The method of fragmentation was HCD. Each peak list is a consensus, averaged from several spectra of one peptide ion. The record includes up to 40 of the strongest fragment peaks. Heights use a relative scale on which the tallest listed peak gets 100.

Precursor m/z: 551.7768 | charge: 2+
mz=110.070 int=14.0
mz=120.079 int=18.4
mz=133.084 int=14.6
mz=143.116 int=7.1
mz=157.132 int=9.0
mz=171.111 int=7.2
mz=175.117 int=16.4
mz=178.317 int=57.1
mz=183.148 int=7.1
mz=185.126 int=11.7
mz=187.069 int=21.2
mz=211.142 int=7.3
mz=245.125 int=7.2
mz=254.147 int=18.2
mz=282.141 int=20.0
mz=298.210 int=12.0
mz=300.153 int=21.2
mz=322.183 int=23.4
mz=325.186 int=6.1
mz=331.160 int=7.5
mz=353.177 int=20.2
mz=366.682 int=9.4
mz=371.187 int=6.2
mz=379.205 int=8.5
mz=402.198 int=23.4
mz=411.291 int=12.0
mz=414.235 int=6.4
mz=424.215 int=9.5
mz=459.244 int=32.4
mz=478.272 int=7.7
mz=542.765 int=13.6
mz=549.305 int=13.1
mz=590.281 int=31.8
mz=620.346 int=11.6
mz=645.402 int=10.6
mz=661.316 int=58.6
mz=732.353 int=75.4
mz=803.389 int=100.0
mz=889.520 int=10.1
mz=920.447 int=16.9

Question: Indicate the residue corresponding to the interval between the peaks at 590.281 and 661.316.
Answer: The peaks are 71.035 apart, matching alanine (A) with residue mass 71.037.

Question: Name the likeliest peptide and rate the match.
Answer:
- EGIAAAMHFR | 99%

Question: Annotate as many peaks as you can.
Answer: {"803.389": "y7", "732.353": "y6", "661.316": "y5", "459.244": "y3", "590.281": "y4", "402.198": "y7(2+)", "322.183": "y2", "187.069": "b2", "300.153": "b3", "353.177": "b4-H2O", "282.141": "b3-H2O", "120.079": "F immonium", "175.117": "y1", "110.070": "H immonium", "542.765": "p-H2O(2+)", "185.126": "internal IA", "424.215": "b5-H2O", "366.682": "y6(2+)", "157.132": "internal IA-CO", "331.160": "y5(2+)", "171.111": "internal GI", "143.116": "internal GI-CO", "371.187": "b4"}